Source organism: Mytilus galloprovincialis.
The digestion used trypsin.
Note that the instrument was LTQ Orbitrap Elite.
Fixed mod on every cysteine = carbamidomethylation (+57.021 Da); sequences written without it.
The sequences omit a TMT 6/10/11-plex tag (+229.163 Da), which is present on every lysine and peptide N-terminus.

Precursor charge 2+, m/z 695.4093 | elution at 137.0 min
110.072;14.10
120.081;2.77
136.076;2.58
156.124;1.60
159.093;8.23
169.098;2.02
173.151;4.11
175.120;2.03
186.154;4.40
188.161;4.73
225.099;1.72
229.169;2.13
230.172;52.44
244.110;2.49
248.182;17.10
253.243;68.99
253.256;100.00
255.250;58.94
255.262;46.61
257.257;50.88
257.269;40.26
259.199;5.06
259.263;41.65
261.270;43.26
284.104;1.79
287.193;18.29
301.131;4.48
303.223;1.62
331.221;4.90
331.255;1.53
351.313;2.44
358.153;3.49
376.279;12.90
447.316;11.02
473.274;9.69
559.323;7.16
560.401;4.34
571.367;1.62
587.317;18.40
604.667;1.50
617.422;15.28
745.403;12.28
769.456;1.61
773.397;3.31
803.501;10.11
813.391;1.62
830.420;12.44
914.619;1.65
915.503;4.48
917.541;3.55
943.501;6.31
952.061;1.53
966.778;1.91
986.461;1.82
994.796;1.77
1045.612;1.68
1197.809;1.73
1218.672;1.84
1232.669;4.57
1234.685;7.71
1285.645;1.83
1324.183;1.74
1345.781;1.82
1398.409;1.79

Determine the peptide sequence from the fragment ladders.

The precursor m/z of 695.4093 at charge 2+ translates to a neutral mass of 1388.804 Da.

Reading from the C-terminal end, the y series starts at water plus a proton (19.018):
y1 376.279: +357.261 = K(+229.16)
y2 447.316: +71.037 = A
y3 560.401: +113.085 = L/I
y4 617.422: +57.021 = G
y5 803.501: +186.079 = W
y6 917.541: +114.040 = N
Mass difference, last y ion to MH+: 472.27 = maybe G + W, after taking off the terminal +229.16; order not shown

b ladder, read from the N-terminal end, beginning with a proton (1.007):
b1 287.193: +286.186 = G with the terminal +229.16
b2 473.274: +186.081 = W
b3 587.317: +114.043 = N
b4 773.397: +186.080 = W
b5 830.420: +57.023 = G
b6 943.501: +113.081 = L/I
Remaining mass between the last b ion and MH+ - H2O: 428.30 = maybe A + K(+229.16); order not shown

Record: peptide GWNWGLAK, matched; mass 1388.797 Da, calculated. Caveat: nothing in these steps tells L from I.

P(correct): 0.99
Assigned peaks:
159.09,immonium W
230.17,cleaved tag
259.20,a1
287.19,b1
376.28,y1
447.32,y2
473.27,b2
559.32,a3
560.40,y3
587.32,b3
617.42,y4
745.40,a4
773.40,b4
803.50,y5
813.39,b5-NH3
830.42,b5
915.50,a6
917.54,y6
943.50,b6